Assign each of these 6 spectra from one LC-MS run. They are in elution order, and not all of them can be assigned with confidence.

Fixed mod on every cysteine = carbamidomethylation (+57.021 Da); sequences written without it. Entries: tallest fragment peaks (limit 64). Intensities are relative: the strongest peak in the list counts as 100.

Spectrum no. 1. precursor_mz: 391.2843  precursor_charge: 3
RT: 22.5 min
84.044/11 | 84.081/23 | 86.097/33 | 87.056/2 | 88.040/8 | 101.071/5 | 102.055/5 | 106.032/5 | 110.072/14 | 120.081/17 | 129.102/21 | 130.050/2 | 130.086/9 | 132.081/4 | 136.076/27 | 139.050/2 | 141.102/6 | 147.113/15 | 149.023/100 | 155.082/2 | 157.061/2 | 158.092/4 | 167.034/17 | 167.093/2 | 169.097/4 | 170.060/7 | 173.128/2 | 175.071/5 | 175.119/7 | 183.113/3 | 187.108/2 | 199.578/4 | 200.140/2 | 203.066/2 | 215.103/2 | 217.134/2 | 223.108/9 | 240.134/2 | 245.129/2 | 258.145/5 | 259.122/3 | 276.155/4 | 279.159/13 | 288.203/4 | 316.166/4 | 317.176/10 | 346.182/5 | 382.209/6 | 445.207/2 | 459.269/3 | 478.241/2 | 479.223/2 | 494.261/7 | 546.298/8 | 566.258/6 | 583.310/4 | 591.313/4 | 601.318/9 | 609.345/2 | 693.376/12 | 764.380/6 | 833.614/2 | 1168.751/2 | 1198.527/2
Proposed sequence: no reliable match

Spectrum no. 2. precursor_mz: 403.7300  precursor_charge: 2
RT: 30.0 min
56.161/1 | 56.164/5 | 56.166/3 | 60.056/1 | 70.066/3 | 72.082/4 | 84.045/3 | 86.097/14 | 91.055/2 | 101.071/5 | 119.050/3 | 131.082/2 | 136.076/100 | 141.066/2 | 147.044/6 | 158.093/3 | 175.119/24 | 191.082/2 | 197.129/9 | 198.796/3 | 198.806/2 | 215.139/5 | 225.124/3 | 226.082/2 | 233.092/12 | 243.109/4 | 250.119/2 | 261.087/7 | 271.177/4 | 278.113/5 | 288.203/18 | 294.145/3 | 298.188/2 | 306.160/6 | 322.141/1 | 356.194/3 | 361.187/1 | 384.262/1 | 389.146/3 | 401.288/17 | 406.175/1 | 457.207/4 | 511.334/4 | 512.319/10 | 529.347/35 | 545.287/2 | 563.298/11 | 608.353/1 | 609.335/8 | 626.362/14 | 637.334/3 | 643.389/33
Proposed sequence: unidentified

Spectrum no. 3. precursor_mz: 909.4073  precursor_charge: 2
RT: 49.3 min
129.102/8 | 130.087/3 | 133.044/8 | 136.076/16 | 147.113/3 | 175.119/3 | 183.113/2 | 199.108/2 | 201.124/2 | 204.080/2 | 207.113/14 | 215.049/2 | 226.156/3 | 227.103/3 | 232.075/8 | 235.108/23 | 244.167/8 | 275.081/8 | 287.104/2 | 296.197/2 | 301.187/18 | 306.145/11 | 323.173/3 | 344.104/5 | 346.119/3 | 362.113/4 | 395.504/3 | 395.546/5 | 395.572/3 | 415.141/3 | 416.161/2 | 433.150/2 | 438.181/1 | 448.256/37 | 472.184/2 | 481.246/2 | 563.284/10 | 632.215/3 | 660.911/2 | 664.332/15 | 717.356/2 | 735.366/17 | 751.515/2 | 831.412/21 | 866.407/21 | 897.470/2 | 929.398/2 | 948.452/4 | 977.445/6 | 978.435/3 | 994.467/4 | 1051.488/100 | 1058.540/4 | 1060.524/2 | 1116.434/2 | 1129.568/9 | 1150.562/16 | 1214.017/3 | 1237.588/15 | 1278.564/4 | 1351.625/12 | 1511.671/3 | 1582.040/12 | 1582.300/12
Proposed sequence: no peptide assigned
Some peaks fit a peptide that may have been co-isolated: YAACNSVGQMATDFGPK, charge 2, m/z 908.90; its peaks: 147.113 = y1, 235.108 = b2, 244.167 = y2, 301.187 = y3, 306.145 = b3, 448.256 = y4, 563.284 = y5, 664.332 = y6, 735.366 = y7, 866.407 = y8, 994.467 = y9, 1051.488 = y10, 1150.562 = y11, 1237.588 = y12, 1351.625 = y13, 1511.671 = y14

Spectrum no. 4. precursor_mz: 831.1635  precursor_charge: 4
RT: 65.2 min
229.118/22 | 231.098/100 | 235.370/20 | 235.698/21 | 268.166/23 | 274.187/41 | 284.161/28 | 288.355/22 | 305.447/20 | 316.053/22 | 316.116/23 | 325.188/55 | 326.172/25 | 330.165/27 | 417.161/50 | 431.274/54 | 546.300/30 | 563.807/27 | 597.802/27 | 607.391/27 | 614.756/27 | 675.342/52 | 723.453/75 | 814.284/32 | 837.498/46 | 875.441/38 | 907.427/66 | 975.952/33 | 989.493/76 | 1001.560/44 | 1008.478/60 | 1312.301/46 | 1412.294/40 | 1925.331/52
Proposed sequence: unassigned

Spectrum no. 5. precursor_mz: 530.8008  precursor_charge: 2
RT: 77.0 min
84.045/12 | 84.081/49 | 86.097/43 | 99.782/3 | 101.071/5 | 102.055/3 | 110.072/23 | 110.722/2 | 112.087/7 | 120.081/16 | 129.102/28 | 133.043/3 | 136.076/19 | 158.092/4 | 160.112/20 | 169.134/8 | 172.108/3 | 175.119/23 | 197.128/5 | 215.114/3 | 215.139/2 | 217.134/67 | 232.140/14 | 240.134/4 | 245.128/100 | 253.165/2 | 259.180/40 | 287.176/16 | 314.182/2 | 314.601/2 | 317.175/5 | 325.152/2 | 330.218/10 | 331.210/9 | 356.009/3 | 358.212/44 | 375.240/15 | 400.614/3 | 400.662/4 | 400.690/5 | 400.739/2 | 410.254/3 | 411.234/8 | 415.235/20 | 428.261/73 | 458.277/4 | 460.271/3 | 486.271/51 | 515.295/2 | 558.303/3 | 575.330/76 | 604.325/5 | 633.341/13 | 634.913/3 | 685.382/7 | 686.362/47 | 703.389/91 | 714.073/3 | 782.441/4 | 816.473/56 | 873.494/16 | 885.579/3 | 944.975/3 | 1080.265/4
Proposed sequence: unidentified

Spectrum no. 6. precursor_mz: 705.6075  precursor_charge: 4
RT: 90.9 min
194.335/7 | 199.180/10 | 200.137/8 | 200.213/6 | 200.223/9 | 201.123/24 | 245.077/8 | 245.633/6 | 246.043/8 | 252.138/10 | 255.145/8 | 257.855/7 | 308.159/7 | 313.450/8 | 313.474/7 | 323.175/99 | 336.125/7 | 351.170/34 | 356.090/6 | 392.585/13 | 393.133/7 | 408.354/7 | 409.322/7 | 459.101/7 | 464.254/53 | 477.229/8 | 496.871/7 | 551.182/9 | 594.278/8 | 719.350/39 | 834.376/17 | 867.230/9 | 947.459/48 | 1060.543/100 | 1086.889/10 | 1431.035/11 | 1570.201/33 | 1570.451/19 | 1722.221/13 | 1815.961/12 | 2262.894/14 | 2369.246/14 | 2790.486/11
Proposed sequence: unassigned

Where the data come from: The sample analysed here came from Schistosoma mansoni. Digestion: trypsin.